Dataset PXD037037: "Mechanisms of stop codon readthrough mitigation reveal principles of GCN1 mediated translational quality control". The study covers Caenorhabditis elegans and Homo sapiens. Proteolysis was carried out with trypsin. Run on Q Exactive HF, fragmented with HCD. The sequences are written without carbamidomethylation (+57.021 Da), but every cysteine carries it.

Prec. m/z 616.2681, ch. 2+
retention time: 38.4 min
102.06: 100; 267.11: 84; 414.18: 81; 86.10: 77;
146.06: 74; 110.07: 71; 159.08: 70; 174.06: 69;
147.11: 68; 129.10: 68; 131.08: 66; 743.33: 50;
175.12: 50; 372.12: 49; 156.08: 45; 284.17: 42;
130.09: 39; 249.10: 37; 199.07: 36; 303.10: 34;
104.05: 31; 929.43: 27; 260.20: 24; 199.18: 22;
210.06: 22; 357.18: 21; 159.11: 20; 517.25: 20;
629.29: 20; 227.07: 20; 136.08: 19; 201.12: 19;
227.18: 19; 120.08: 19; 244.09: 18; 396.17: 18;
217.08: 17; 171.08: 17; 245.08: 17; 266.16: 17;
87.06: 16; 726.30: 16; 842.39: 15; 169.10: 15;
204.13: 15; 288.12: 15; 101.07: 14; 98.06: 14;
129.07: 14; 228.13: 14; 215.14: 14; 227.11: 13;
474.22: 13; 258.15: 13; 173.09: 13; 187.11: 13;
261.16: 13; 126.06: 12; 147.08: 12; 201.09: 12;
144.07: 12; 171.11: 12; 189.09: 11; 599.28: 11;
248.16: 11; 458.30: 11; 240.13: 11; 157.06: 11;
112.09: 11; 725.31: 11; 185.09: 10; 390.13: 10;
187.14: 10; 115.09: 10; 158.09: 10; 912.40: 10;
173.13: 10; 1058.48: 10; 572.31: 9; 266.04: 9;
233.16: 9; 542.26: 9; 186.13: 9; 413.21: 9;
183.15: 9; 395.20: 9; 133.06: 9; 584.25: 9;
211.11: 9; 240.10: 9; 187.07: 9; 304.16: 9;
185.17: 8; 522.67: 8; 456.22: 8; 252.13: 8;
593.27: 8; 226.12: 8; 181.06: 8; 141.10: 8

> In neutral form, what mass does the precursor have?
(m/z − 1.00728) × 2 = 1230.522 Da.

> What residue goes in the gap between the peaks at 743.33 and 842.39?
The gap equals 99.06 and corresponds to valine (V), which has a residue mass of 99.07.

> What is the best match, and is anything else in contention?
[Acetyl]-MESVNSEEHK
Probability: 0.99

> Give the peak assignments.
87.06 N immonium
102.06 E immonium
104.05 M immonium
110.07 H immonium
129.10 y1-H2O
130.09 y1-NH3
146.06 a1
147.11 y1
174.06 b1
266.16 y2-H2O
284.17 y2
303.10 b2
372.12 b3-H2O
390.13 b3
395.20 y3-H2O
413.21 y3
542.26 y4
629.29 y5
725.31 y6-H2O
726.30 y6-NH3
743.33 y6
842.39 y7
912.40 y8-NH3
929.43 y8
1058.48 y9

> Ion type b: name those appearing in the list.
b1, b2 and b3.

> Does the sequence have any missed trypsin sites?
None were missed.

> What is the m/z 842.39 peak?
m/z 842.39 is labelled y7, which refers to the last 7 residues (VNSEEHK), charge 1+.